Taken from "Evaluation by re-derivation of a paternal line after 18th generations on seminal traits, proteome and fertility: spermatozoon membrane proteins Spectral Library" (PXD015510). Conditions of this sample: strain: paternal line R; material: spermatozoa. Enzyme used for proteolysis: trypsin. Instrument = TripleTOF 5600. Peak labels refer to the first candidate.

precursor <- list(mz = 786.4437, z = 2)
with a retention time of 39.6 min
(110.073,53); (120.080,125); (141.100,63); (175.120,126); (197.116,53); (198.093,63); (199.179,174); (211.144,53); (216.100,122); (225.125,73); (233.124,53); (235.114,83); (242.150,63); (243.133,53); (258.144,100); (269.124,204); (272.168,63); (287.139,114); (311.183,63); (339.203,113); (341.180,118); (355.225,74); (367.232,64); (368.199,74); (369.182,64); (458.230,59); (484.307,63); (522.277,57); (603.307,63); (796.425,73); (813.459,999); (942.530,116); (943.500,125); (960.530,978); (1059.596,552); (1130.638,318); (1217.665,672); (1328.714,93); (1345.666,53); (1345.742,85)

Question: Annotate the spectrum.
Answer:
175.120	y1
813.459	y7
960.530	y8
1059.596	y9
1130.638	y10
1217.665	y11
1345.742	y12
796.425	y7-NH3
942.530	y8-H2O
943.500	y8-NH3
1328.714	y12-NH3
199.179	a2
211.144	int(PL)
216.100	int(QS)
242.150	int(LQ)
258.144	int(SAV)
339.203	int(PLQ)
120.080	imm. F

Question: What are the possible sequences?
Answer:
* LLQSAVFPLQNSVR [0.90]

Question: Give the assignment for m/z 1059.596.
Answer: The signal at m/z 1059.596 corresponds to y9, namely the last 9 residues (VFPLQNSVR), charge 1+.

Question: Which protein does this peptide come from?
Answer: Orphan sodium- and chloride-dependent neurotransmitter transporter NTT5 (LOC100350471, G1U279), residues 95 to 108.